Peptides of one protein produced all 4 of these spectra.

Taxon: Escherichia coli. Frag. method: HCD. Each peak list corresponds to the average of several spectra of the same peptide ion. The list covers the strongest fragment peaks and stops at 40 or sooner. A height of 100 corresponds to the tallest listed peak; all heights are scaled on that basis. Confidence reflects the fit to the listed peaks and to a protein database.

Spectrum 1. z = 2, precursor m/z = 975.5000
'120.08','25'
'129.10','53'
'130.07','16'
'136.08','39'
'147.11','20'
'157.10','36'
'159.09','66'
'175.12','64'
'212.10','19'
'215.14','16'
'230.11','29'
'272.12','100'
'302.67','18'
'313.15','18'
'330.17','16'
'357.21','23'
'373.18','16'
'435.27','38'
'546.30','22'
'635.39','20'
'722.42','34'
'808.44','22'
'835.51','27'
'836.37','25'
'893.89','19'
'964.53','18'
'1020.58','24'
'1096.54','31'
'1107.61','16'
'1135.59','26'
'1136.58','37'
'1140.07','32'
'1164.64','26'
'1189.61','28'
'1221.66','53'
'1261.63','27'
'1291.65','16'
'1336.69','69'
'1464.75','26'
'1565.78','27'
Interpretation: GVDITQN[Deamidated]GGSGQLSSIFIR (secure, 99%)
Matched peaks:
* 120.08 = imm. F
* 129.10 = a2
* 157.10 = b2
* 175.12 = y1
* 212.10 = internal-TQ-H2O
* 215.14 = internal-IT
* 230.11 = internal-TQ
* 272.12 = b3
* 330.17 = internal-DIT
* 435.27 = y3
* 635.39 = y5
* 722.42 = y6
* 835.51 = y7
* 1020.58 = y9
* 1107.61 = y10
* 1164.64 = y11
* 1221.66 = y12
* 1336.69 = y13
* 1464.75 = y14
* 1565.78 = y15

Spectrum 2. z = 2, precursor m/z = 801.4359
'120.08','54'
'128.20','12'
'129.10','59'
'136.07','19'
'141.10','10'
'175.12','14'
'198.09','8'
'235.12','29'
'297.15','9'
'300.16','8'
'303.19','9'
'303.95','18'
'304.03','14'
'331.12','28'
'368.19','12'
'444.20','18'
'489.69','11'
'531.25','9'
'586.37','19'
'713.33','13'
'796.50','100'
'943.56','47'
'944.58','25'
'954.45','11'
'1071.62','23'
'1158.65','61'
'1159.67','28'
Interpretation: GSADLSQFPIALVQR (secure, 99%)
Matched peaks:
* 120.08 = imm. F
* 175.12 = y1
* 198.09 = b3-H2O
* 300.16 = internal-ADL
* 303.19 = y2
* 331.12 = b4
* 444.20 = b5
* 531.25 = b6
* 586.37 = y5
* 796.50 = y7
* 943.56 = y8
* 1071.62 = y9
* 1158.65 = y10
* 1159.67 = y10 13C

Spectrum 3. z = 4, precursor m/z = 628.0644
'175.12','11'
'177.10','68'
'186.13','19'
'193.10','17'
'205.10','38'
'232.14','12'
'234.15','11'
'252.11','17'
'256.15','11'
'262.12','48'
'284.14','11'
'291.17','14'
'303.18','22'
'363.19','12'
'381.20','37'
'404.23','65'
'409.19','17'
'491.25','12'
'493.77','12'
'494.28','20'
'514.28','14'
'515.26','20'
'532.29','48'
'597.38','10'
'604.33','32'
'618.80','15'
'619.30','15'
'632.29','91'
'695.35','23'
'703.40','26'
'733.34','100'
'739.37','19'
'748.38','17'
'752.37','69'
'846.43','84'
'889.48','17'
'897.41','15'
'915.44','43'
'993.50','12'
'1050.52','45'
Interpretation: GKIANLFDKDYETVYGYQTAGR (secure, 99%)
Matched peaks:
* 175.12 = y1
* 186.13 = b2
* 232.14 = y2
* 303.18 = y3
* 404.23 = y4
* 514.28 = y5-H2O
* 515.26 = y5-NH3
* 532.29 = y5
* 597.38 = b6
* 695.35 = y6
* 739.37 = b13-H2O^2
* 748.38 = b13^2
* 752.37 = y7
* 915.44 = y8

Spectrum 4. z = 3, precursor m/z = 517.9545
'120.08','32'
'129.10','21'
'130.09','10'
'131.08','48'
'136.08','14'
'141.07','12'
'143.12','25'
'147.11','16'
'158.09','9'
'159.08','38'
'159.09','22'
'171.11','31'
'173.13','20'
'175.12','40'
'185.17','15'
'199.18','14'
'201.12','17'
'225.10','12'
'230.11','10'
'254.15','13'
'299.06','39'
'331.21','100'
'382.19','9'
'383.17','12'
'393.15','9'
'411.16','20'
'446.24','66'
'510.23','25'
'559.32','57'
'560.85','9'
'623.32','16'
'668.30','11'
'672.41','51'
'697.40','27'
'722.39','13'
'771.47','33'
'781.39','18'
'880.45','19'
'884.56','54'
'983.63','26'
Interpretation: GTN[Deamidated]ASHVLVLIDGVR (secure, 99%)
Matched peaks:
* 131.08 = a2
* 141.07 = b2-H2O
* 158.09 = y1-NH3
* 159.08 = b2
* 175.12 = y1
* 225.10 = internal-SH
* 331.21 = y3
* 382.19 = b8-H2O^2
* 411.16 = internal-N[Deamidated]ASH
* 446.24 = y4
* 559.32 = y5
* 560.85 = y10^2
* 668.30 = b7
* 672.41 = y6
* 697.40 = y13^2
* 771.47 = y7
* 781.39 = b8
* 880.45 = b9
* 884.56 = y8
* 983.63 = y9

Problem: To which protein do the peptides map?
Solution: Vitamin B12 transporter BtuB (btuB, P06129).

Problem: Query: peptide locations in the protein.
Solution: GVDITQNGGSGQLSSIFIR (71-89), GTNASHVLVLIDGVR (90-104), GSADLSQFPIALVQR (112-126), GKIANLFDKDYETVYGYQTAGR (583-604).

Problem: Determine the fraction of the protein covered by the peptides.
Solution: Together they cover 71 out of 614 residues (12%).